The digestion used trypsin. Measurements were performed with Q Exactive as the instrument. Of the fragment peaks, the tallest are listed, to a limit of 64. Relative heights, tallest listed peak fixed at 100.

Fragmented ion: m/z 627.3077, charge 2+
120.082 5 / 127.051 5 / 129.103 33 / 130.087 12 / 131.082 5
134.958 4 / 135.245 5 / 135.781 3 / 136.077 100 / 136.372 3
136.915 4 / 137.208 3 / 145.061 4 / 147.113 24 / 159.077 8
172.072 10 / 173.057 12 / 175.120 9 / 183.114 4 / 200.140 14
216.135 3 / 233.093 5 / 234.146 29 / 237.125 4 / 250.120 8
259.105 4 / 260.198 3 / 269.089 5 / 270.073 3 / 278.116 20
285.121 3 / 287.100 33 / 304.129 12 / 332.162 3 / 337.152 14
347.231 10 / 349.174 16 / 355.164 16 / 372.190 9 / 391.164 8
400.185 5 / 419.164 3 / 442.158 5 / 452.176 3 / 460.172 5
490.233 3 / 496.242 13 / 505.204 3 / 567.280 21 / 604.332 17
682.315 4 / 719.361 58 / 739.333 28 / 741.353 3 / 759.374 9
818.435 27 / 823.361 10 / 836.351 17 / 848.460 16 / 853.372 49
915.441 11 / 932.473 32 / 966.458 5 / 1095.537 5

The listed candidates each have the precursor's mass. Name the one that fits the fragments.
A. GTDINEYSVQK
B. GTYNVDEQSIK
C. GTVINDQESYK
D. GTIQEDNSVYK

B, which is GTYNVDEQSIK. Number of matched b and y ions: 3 for A, 9 for B, 3 for C and 3 for D.

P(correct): 0.99
Peak assignments: [(147.113, "y1 +K"), (260.198, "y2 +I"), (347.231, "y3 +S"), (604.332, "y5 +EQ"), (719.361, "y6 +D"), (818.435, "y7 +V"), (932.473, "y8 +N"), (1095.537, "y9 +Y"), (159.077, "b2 +GT"), (129.103, "y1-H2O"), (130.087, "y1-NH3"), (915.441, "y8-NH3"), (304.129, "b3-H2O"), (131.082, "a2"), (460.172, "int(DEQS)"), (136.077, "immonium Y")]